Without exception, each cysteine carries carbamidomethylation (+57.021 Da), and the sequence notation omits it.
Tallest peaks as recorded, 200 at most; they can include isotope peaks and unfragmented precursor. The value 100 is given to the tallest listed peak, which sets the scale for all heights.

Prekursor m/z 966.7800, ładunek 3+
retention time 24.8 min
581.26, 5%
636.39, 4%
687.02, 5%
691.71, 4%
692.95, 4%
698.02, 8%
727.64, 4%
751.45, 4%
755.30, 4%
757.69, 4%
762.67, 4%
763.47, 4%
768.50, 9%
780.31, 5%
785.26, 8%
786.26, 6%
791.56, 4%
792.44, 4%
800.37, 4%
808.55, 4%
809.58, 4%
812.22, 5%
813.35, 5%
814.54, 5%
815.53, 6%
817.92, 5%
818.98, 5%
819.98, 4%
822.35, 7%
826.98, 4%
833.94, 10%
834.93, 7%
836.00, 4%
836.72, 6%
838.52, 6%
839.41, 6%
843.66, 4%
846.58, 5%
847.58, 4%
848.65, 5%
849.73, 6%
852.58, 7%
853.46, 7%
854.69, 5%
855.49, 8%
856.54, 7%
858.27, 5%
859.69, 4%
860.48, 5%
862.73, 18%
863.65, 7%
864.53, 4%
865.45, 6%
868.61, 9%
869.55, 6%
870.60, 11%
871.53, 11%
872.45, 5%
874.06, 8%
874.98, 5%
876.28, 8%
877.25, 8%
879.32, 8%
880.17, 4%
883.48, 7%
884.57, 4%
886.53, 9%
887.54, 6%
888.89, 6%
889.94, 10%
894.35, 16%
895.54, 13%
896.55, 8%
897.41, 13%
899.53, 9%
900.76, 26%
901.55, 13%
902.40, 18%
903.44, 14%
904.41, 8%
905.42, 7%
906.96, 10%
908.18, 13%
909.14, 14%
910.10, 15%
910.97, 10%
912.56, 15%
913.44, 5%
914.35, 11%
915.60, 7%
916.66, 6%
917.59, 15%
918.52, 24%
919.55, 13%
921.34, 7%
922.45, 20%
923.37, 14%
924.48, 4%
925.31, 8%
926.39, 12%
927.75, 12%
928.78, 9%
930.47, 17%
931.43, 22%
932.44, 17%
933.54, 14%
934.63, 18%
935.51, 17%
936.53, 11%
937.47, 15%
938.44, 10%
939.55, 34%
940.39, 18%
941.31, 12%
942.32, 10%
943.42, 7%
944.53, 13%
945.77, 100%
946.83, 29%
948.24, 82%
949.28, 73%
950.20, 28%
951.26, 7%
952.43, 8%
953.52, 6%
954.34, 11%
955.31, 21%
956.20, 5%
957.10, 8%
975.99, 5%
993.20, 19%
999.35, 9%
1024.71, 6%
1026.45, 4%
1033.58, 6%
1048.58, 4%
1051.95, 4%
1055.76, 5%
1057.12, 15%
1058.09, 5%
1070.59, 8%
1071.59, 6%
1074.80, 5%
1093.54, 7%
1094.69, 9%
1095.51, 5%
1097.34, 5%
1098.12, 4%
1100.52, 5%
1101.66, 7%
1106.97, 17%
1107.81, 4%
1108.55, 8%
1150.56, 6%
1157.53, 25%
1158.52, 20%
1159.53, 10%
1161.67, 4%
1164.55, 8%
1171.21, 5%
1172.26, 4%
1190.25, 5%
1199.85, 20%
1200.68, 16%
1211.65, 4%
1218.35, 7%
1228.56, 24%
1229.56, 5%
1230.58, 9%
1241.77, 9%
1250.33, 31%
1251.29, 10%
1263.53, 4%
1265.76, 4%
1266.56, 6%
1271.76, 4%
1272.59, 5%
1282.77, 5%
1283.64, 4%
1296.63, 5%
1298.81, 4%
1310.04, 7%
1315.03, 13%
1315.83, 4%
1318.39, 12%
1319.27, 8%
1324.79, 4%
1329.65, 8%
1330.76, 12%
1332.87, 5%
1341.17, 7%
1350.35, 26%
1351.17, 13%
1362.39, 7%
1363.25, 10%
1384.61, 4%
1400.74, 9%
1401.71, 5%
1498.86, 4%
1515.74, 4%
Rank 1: AQAETGEVKGHYLNATAGTCEEMM[Oxidation]KR
Estimated confidence: low
Next best: AQAETGEVKGHYLNATAGTCEEM[Oxidation]MKR [low]
Same sequence; the site is what is uncertain.
Taxon: Chlamydomonas reinhardtii
Neutral mass: 2897.318 Da
Fragment ions, assuming the first: 581.26 [y4] | 839.41 [y6] | 871.53 [b17(2+)] | 897.41 [b9-NH3] | 914.35 [b9] | 993.20 [y17(2+)] | 999.35 [y7] | 1057.12 [y18(2+)] | 1100.52 [y8] | 1108.55 [b11] | 1157.53 [y9] | 1158.52 [y9+i] | 1199.85 [y21(2+)] | 1228.56 [y10] | 1229.56 [y10+i] | 1250.33 [y22(2+)] | 1329.65 [y11] | 1350.35 [y24(2+)] | 1384.61 [b13] | 1400.74 [y12] | 1401.71 [y12+i]

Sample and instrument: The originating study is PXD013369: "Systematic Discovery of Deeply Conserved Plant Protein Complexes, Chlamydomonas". Species sampled: Chlamydomonas reinhardtii. The enzyme used for digestion was trypsin. Fragmentation type: CID. Expect fragment mass errors of up to 0.5 m/z.